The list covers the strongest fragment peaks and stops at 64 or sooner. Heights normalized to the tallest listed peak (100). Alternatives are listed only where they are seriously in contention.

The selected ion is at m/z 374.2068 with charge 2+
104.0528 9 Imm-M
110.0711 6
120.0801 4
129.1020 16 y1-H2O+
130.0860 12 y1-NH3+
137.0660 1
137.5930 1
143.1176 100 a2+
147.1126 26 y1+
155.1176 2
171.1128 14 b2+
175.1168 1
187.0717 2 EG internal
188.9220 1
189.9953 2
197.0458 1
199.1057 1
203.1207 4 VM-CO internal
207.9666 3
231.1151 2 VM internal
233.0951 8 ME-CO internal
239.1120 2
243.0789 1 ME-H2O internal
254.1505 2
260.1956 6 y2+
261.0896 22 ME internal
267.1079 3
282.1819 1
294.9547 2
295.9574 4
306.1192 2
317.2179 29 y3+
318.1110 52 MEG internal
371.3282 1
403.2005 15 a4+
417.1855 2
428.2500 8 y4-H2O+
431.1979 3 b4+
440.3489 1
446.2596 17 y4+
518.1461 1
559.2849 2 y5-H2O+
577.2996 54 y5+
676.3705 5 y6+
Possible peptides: {"AVMEGIK": 0.99}
Modified residues: none | Elemental formula: C32H58N8O10S | Calculated mass: 746.3997 Da | Precursor mass error: -0.8 ppm | Intensity explained: 90% | Backbone bonds with an ion: 6 of 6 | Order not shown by the fragments: none

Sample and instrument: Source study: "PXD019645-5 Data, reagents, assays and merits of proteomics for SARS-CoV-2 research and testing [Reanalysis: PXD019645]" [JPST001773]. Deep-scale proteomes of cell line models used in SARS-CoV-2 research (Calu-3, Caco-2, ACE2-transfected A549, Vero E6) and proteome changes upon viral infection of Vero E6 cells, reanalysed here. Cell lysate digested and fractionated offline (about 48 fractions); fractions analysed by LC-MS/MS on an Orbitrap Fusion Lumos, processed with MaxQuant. The proteins were cleaved with trypsin. The mass spectrometer used for acquisition was Orbitrap Fusion Lumos.